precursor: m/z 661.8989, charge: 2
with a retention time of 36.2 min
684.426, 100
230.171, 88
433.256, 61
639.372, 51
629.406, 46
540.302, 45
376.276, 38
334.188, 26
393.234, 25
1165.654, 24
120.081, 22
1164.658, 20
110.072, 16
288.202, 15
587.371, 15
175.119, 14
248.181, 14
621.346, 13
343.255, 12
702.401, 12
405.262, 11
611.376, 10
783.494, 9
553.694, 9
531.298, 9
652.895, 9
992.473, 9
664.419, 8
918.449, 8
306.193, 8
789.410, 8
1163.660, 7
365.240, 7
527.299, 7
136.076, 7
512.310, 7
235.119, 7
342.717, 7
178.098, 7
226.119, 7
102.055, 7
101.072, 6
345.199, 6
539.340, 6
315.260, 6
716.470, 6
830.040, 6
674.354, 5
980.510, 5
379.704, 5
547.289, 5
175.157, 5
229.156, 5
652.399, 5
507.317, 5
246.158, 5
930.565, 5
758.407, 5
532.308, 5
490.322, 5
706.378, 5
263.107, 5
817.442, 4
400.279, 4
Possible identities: {"(+229.16)-YFVPPNK(+229.16)": "very high"}
PTMs: a TMT 6/10/11-plex tag on the N-terminus and a TMT 6/10/11-plex tag on K7; Molecular formula: C59[13C]8H101N11[15N]2O14; Error: +2.5 ppm; Share of listed intensity explained: 48%; Bonds covered: 6 of 6; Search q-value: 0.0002; Species: Rattus norvegicus; Neutral mass: 1321.783 Da; Stretches of unproven order: none
Explained peaks:
684.426, 100 y4
230.171, 88 tag ion
433.256, 61 unknown
639.372, 51 b3
629.406, 46 unknown
540.302, 45 b2
376.276, 38 y1
334.188, 26 unknown
393.234, 25 b1
1165.654, 24 unknown
120.081, 22 imm. F
1164.658, 20 unknown
110.072, 16 unknown
288.202, 15 unknown
587.371, 15 y3
175.119, 14 unknown
248.181, 14 unknown
621.346, 13 unknown
343.255, 12 unknown
702.401, 12 unknown
405.262, 11 unknown
611.376, 10 a3
783.494, 9 y5
553.694, 9 unknown
531.298, 9 unknown
652.895, 9 parent-H2O^2
992.473, 9 unknown
664.419, 8 unknown
918.449, 8 unknown
306.193, 8 unknown
789.410, 8 unknown
1163.660, 7 unknown
365.240, 7 a1
527.299, 7 unknown
136.076, 7 imm. Y
512.310, 7 a2
235.119, 7 unknown
342.717, 7 y4^2
178.098, 7 unknown
226.119, 7 unknown
102.055, 7 unknown
101.072, 6 unknown
345.199, 6 unknown
539.340, 6 unknown
315.260, 6 unknown
716.470, 6 unknown
830.040, 6 unknown
674.354, 5 unknown
980.510, 5 unknown
379.704, 5 unknown
547.289, 5 unknown
175.157, 5 unknown
229.156, 5 unknown
652.399, 5 unknown
507.317, 5 unknown
246.158, 5 unknown
930.565, 5 y6
758.407, 5 unknown
532.308, 5 unknown
490.322, 5 y2
706.378, 5 unknown
263.107, 5 unknown
817.442, 4 unknown
400.279, 4 unknown

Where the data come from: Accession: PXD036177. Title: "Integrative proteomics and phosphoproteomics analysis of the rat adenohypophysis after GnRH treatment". The material is from Rattus norvegicus. Experimental condition: material: adenohypophysis; multiplexed conditions: negative control and GnRH (gonadorelin) treated. Cleavage enzyme: trypsin. Setup: Q Exactive HF, HCD.